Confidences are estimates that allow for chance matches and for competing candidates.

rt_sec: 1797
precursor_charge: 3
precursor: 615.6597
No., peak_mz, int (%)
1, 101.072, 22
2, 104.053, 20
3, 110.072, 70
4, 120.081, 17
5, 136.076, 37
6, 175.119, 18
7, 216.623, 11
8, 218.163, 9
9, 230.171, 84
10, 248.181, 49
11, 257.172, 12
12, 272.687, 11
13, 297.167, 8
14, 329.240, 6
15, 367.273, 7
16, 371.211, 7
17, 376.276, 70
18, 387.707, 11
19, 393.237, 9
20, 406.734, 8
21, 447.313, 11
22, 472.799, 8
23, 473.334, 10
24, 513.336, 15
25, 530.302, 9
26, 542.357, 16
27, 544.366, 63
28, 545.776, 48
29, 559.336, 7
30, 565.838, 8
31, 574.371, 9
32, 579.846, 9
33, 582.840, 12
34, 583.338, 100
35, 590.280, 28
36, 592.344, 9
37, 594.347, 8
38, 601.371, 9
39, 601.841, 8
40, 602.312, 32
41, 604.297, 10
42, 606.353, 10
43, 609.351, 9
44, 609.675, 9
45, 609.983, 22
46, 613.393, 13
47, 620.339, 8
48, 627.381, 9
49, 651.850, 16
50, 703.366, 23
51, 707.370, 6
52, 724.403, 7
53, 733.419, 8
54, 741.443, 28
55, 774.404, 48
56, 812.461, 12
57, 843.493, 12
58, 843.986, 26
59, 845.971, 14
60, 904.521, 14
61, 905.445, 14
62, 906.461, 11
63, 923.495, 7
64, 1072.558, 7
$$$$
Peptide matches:
  [TMT6plex]-CAGEIAMQANNHK[TMT6plex], probability 99%
Theoretical neutral mass: 1843.9439 Da | Precursor mass error: +7.3 ppm | Intensity explained: 38% | Taxon: Rattus norvegicus | Observed mass: 1843.957 Da
Interpreted peaks:
mz,ion
101.072,immonium Q
104.053,immonium M
110.072,immonium H
230.171,intact tag
257.172,y2^2
371.211,y4^2
376.276,y1
406.734,y5^2
513.336,y2
590.280,b4
609.983,precursor-17^3
627.381,y3
703.366,b5
724.403,y4-17
774.404,b6
812.461,y5
905.445,b7
923.495,y6-17

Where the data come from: Sample organism: Rattus norvegicus. The sample: material: adenohypophysis; multiplexed conditions: negative control and GnRH (gonadorelin) treated. Protein digestion was performed with trypsin. These are HCD spectra acquired on Q Exactive HF.